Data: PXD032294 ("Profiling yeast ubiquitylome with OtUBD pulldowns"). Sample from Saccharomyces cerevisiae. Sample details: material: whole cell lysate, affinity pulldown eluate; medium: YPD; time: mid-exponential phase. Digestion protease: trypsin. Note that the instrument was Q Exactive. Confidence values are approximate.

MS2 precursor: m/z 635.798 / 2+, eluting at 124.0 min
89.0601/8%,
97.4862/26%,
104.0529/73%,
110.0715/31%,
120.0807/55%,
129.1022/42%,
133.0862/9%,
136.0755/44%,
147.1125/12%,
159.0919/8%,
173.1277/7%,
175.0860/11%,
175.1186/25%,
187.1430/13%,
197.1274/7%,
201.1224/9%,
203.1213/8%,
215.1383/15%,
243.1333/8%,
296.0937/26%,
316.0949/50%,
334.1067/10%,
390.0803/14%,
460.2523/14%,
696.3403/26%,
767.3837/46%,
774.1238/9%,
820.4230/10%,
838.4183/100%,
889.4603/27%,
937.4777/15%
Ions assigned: y1 +R = 175.1186, y5 = 696.3403, y6 +A = 767.3837, y7 +A = 838.4183, y8 +V = 937.4777, b3 +DSM = 334.1067, b3-H2O = 316.0949, Imm-M = 104.0529, Imm-F = 120.0807, Imm-W = 159.0919
Candidate: DSMVAASTWFR, probability 99%
PTMs: none
Bond coverage: 5 of 10
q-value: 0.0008
Source protein: Folylpolyglutamate synthase (MET7, Q08645)
Location: 402-412
Residues the ladder does not order: D1-M3, S7-F10